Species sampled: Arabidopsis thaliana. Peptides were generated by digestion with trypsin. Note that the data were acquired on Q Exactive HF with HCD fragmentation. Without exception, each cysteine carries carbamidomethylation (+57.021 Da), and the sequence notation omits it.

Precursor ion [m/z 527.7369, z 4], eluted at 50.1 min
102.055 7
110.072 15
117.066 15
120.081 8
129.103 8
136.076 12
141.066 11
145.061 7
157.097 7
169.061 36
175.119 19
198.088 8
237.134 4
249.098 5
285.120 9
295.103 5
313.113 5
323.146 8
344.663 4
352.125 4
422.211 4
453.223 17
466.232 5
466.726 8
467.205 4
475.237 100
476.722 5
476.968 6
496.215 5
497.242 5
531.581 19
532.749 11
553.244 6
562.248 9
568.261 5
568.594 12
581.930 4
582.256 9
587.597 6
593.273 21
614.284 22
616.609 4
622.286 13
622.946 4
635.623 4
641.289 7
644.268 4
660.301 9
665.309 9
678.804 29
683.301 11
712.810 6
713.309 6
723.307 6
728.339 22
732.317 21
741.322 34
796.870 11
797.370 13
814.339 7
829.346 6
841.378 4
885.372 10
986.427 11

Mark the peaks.
175.119 is y1 +R, 453.223 is y3 +MF, 568.261 is y4 +D, 665.309 is y5 +P, 475.237 is y7++ +QR, 532.749 is y8++ +D, 614.284 is y9++ +Y, 678.804 is y10++ +E, 728.339 is y11++ +V, 796.870 is y12++ +H, 531.581 is y12+++, 593.273 is y14+++ +GQ, 622.286 is y15+++ +S, 641.289 is y16+++ +G, 660.301 is y17+++ +G, 644.268 is b12++, 466.232 is y7-H2O++, 466.726 is y7-NH3++, 169.061 is b2-H2O, 313.113 is b4-H2O, 713.309 is b13-H2O++, 885.372 is b16-NH3++, 102.055 is a1, 117.066 is internal-GS-CO, 145.061 is internal-GS, 237.134 is internal-HV, 323.146 is internal-GQH, 110.072 is Imm-H, 120.081 is Imm-F, 136.076 is Imm-Y, 797.370 is y12++ M+1

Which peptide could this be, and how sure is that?
1. EGGSGQHVEYDQRPDMFR (confident)

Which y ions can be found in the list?
y1, y3, y4, y5, y7, y8, y9, y10, y11, y12, y14, y15, y16 and y17.